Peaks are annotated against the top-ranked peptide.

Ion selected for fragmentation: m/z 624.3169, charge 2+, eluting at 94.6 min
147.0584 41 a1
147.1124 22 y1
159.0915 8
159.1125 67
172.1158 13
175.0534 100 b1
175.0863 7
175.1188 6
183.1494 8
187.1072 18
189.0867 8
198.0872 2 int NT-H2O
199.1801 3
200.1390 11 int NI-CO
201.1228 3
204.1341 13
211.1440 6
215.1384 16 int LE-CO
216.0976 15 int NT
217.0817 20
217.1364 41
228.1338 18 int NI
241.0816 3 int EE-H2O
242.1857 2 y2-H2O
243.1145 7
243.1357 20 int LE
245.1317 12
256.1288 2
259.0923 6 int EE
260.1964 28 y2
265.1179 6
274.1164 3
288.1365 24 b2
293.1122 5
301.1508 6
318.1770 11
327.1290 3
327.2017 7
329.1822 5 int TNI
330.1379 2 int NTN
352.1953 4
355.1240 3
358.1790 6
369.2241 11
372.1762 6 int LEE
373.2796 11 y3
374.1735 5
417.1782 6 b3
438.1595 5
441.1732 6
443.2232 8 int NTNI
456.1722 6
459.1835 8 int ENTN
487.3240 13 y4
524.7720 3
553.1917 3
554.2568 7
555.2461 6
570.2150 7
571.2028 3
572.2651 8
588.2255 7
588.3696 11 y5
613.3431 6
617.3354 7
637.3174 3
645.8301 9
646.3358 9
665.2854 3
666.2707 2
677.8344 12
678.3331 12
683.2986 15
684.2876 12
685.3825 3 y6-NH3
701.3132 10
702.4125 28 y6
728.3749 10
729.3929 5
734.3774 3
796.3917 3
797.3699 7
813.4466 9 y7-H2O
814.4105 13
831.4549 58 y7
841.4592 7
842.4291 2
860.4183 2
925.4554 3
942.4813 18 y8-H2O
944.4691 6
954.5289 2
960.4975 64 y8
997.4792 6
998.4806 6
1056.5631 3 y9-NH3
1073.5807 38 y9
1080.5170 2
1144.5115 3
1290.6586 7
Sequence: (carb)-MLEENTNILK
Est. probability: 90%
Modified residues: carbamylation on the N-terminus
Bonds covered: 9 of 9
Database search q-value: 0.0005
From protein: Tropomodulin 3 (Tmod3, F7F0R0)
Protein positions: 308-317
Observed mass: 1246.619 Da
Stretches of unproven order: none

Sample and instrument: Sample source (organism): Rattus norvegicus. Conditions of this sample: material: beta cell line (insulinoma cells); extract: anti-FLAG co-immunoprecipitate, on-bead tryptic digest. Cleavage enzyme: trypsin. Spectra were recorded on Q Exactive using HCD fragmentation.